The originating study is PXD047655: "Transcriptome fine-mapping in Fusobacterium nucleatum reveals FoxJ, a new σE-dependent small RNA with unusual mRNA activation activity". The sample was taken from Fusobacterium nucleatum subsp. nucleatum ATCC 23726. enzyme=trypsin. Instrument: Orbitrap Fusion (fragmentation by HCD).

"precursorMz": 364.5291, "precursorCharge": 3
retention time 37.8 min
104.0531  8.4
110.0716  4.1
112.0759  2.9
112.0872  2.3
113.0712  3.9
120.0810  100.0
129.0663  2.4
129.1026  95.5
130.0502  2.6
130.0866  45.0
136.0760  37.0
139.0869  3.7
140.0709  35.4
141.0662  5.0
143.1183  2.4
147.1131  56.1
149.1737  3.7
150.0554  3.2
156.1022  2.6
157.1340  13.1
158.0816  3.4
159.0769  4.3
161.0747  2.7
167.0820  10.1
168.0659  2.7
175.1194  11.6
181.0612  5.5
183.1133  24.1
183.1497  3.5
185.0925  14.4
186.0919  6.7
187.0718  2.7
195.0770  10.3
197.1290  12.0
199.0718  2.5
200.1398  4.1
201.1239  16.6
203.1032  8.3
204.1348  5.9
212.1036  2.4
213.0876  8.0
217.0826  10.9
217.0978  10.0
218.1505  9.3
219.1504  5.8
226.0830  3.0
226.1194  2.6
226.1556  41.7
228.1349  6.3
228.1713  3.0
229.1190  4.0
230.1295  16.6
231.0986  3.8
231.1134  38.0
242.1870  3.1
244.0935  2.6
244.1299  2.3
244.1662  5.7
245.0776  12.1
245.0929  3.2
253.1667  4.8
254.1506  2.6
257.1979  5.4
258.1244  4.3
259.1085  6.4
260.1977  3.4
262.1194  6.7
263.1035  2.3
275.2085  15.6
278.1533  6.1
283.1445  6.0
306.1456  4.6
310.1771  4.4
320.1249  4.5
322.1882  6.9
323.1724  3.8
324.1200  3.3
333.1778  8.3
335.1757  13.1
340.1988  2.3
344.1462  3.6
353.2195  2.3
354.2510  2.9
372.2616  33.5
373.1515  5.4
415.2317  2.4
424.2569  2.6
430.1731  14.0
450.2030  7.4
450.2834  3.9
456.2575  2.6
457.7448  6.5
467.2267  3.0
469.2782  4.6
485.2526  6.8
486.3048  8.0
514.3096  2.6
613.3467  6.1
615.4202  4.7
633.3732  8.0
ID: ETEVFNPKK
Reliability: 0.99
Modified residues: none; Formula: C49H78N12O16; Theoretical neutral mass: 1090.5659 Da; Precursor error: -0.4 ppm; Share of listed intensity explained: 39%; Bonds covered: 6 of 8; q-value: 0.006; Neutral mass: 1090.565 Da
Identified fragments:
y1	147.1131
y2	275.2085
y3	372.2616
y4	486.3048
y5	633.3732
b2	231.0986
y1-18	129.1026
y1-17	130.0866
y2-18	257.1979
y3-18	354.2510
y4-17	469.2782
b2-18	213.0876
a2	203.1032
internal-NPK	340.1988
Imm-F	120.0810